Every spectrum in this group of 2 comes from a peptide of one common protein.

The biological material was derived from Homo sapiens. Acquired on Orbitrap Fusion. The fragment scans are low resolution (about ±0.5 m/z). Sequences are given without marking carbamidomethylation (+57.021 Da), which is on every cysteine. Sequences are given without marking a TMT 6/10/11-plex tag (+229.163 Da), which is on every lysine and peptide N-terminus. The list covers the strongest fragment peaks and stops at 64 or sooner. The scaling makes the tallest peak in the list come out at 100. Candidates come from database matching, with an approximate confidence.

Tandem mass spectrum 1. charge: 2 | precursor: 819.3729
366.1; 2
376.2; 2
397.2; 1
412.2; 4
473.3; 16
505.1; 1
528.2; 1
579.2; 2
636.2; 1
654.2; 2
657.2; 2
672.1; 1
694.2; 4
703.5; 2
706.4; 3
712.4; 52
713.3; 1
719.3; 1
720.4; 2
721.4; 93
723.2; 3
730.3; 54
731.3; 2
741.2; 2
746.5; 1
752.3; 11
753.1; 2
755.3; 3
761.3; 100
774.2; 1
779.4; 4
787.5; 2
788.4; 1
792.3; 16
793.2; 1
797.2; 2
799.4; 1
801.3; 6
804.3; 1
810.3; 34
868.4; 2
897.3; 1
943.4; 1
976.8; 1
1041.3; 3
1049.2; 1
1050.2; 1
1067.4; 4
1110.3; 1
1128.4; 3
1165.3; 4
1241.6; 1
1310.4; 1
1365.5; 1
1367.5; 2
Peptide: S(+79.97)LSGSS(+79.97)PCPK
Probability correct: 98%
Peak assignments: [(730.3, "y4"), (712.4, "y4-H2O"), (473.3, "y2"), (412.2, "b2-H3PO4"), (1165.3, "b8"), (1067.4, "b8-H3PO4"), (1128.4, "y8"), (723.2, "b5-H2O"), (1041.3, "y7"), (579.2, "b3-H2O"), (731.3, "y4 isotope"), (799.4, "y5-H3PO4")]

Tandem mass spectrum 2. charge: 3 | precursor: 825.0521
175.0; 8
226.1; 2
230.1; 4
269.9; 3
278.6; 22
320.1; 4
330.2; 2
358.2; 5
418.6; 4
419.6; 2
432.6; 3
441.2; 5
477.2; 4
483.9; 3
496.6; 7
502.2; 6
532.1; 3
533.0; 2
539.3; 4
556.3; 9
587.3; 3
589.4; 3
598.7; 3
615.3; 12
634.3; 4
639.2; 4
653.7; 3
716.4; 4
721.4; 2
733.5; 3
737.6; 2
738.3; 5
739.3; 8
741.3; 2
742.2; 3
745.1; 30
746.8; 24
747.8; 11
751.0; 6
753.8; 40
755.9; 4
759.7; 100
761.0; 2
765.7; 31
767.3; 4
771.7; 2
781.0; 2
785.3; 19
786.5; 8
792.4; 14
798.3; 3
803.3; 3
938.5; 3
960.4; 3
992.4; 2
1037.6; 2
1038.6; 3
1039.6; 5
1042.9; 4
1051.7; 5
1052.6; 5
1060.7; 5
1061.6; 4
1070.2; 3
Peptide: QGSITS(+79.97)PQANEQSVT(+79.97)PQRR
Probability correct: 95%
Peak assignments: [(746.8, "y13-H3PO4++"), (278.6, "y4++"), (785.3, "b6-H3PO4"), (792.4, "precursor-H3PO4+++"), (615.3, "b4"), (556.3, "y4"), (175.0, "y1"), (786.5, "b6-H3PO4 isotope"), (502.2, "b3"), (358.2, "b1"), (441.2, "y3-H2O"), (320.1, "y5-H3PO4++"), (230.1, "y3++"), (716.4, "b5"), (477.2, "y8-H3PO4++"), (539.3, "y4-NH3"), (634.3, "y11-H3PO4++"), (330.2, "a1")]

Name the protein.
Serine/arginine repetitive matrix protein 2 (SRRM2, Q9UQ35).